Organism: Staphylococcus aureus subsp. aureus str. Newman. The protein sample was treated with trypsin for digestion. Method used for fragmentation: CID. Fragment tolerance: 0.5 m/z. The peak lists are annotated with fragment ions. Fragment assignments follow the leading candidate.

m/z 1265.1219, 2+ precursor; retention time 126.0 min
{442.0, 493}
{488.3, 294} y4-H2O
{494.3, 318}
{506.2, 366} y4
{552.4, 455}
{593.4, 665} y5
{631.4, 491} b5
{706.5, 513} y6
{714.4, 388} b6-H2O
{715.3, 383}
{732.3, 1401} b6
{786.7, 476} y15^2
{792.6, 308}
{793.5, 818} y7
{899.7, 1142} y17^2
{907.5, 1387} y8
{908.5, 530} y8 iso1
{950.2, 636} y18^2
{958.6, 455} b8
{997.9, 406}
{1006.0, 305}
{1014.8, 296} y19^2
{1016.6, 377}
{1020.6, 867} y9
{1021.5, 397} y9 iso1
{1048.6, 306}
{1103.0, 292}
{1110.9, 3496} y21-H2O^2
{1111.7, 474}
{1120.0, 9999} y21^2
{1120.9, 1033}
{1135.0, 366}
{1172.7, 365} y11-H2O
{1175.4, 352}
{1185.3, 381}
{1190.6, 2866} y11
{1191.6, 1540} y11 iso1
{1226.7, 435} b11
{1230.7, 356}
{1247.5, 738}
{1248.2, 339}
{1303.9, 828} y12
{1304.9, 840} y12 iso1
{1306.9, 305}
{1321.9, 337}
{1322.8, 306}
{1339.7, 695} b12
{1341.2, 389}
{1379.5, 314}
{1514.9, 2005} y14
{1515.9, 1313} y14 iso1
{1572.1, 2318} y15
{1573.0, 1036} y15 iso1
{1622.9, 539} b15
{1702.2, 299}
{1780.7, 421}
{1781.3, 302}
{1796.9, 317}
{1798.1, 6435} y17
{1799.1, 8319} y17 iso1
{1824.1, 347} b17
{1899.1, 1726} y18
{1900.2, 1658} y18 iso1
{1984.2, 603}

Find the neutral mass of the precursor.
First m/z − 1.00728, then × 2: 2528.229 Da.

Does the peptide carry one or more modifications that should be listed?
Yes, report carbamidomethylation on C2.

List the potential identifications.
MC(cam)PIETPEGPNIGLINSLSPYAR
Confidence: firm

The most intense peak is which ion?
m/z 1120.0 is due to y21^2, that is, the last 21 residues (PIETPEGPNIGLINSLSPYAR), charge 2+.

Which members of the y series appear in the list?
y4, y5, y6, y7, y8, y9, y11, y12, y14, y15, y17, y18, y19 and y21.

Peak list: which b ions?
b5, b6, b8, b11, b12, b15 and b17.